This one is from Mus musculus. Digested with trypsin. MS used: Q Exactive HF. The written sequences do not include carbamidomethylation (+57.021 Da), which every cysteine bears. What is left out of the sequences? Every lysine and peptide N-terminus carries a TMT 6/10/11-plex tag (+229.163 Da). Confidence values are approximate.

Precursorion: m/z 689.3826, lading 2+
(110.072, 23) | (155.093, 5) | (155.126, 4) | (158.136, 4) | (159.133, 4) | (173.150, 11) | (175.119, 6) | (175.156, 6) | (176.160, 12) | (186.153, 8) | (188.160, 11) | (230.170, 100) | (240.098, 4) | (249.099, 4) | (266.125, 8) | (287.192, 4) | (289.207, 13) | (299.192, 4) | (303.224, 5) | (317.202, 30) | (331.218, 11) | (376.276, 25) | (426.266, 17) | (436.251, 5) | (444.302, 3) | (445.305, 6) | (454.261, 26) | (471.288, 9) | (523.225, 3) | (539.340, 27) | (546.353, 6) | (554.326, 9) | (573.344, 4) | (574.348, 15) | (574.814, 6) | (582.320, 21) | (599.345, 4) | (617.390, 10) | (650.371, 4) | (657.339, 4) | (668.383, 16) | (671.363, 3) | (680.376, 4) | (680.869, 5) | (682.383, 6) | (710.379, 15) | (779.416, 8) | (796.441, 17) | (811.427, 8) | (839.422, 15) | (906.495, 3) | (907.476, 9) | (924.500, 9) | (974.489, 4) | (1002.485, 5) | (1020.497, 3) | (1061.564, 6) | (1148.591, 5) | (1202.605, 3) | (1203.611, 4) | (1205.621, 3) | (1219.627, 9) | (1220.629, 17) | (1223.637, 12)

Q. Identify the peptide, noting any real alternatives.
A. SHQQEYK
Posterior probability: 99%

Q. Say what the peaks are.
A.
y1 +K 376.276
y2 +Y 539.340
y3 +E 668.383
y4 +Q 796.441
y5 +Q 924.500
y6 +H 1061.564
b1 +S 317.202
b2 +H 454.261
b3 +Q 582.320
b4 +Q 710.379
b5 +E 839.422
b6 +Y 1002.485
y3-H2O 650.371
y4-NH3 779.416
y5-H2O 906.495
y5-NH3 907.476
b2-H2O 436.251
a1 289.207
a2 426.266
a3 554.326
a4 682.383
a5 811.427
a6 974.489
p-H2O(2+) 680.376
p-NH3(2+) 680.869
internal-HQ 266.125
internal-HQQE 523.225
imm H 110.072
tag ion 230.170

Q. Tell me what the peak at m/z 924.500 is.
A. For m/z 924.500, the assignment is y5: the last 5 residues (QQEYK), charge 1+.

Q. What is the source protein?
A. Myopalladin (Mypn, Q5DTJ9), residues 894 to 900.

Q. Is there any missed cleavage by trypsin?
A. No.

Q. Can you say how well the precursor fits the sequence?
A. By calculation the m/z is 689.3800, which means an error of +3.8 ppm.